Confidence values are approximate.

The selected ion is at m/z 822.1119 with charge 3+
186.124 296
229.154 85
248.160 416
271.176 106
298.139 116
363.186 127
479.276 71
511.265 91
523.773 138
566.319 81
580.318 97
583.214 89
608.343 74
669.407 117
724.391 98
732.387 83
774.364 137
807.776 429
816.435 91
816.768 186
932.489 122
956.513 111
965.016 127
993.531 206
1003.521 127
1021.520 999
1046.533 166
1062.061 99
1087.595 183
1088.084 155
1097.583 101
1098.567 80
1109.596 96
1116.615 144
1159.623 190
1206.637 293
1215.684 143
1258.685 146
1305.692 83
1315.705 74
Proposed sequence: [+43.0058]-VKAHGPGLEGGLVGKPAEFTIDTK
Confidence: 99%
Elemental formula: C110H178N30O34
Theoretical neutral mass: 2463.3122 Da
Error: +0.7 ppm
Protein match: Filamin-B (FLNB, O75369)
Residues: 1043-1066
Organism: Homo sapiens
Order not shown by the fragments: V1-K2, P6-E9, P16-E18, F19-I21, T23-K24
Peak identities: 248.160 [y2], 363.186 [y3], 724.391 [y6], 1021.520 [y9], 511.265 [y9²⁺], 1206.637 [y11], 1305.692 [y12], 965.016 [y19²⁺], 993.531 [y20²⁺], 1062.061 [y21²⁺], 1097.583 [y22²⁺], 271.176 [b2], 479.276 [b4], 932.489 [b9], 1046.533 [b11], 523.773 [b11²⁺], 1159.623 [b12], 580.318 [b12²⁺], 1258.685 [b13], 1315.705 [b14], 1003.521 [y9-H2O], 956.513 [y19-NH3²⁺], 816.435 [precursor-NH3³⁺], 186.124 [int GK], 298.139 [int PAE], 816.768 [precursor-NH3³⁺ M+1]

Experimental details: The sample analysed here came from Homo sapiens. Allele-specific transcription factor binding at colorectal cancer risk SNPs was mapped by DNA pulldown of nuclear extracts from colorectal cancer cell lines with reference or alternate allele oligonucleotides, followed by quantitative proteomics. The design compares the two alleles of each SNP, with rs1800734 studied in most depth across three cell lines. The sample: strain: LoVo. Digested with trypsin. Fragmented by HCD.